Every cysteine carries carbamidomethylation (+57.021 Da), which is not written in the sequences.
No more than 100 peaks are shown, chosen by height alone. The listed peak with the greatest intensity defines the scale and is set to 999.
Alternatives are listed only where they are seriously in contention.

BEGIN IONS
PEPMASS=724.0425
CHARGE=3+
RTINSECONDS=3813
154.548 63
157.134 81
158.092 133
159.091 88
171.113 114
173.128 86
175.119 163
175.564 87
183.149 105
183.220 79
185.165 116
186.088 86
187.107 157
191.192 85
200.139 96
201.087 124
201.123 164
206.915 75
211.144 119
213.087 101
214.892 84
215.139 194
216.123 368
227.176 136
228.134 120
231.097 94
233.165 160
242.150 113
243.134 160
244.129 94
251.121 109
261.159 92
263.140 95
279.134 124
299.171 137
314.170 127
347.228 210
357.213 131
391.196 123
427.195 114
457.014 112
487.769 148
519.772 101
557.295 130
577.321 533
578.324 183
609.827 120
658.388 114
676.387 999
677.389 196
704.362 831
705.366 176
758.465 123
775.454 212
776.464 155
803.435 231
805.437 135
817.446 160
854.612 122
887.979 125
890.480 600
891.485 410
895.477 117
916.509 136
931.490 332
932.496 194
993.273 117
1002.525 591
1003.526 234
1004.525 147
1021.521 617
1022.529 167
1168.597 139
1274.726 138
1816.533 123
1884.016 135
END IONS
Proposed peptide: KDAELFLNAFMDVVTETVK
ID confidence: confident, 99%
Calculated monoisotopic mass: 2169.1028 Da; Backbone bonds with an ion: 12 of 18; From protein: DNA-binding protein HU (hup, B5Y7J1); Position in protein: 19-37; Protein's organism: Coprothermobacter proteolyticus
Identified fragments:
ion	m/z
y3	347.228
y5	577.321
y6	676.387
y7	775.454
y8	890.480
y9	1021.521
y10	1168.597
b2	244.129
b5	557.295
b6	704.362
b7	817.446
b8	931.490
b9	1002.525
int NA-CO	158.092
int VT-CO	173.128
int NA	186.088
int LN-CO	200.139
int AE	201.087
int VT	201.123
int TE-H2O	213.087
int EL-CO	215.139
int LN	228.134
int TE	231.097
int LF-CO	233.165
int EL	243.134
int LF	261.159
int LNA	299.171
int AEL	314.170
y5 isotope	578.324
y6 isotope	677.389
b6 isotope	705.366
y7 isotope	776.464
y8 isotope	891.485
b8 isotope	932.496
b9 isotope	1003.526
b9 2nd isotope	1004.525
y9 isotope	1022.529

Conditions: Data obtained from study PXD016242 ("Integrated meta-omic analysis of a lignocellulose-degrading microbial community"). The protease here was trypsin. Fragment spectra were generated by HCD and measured on Q Exactive.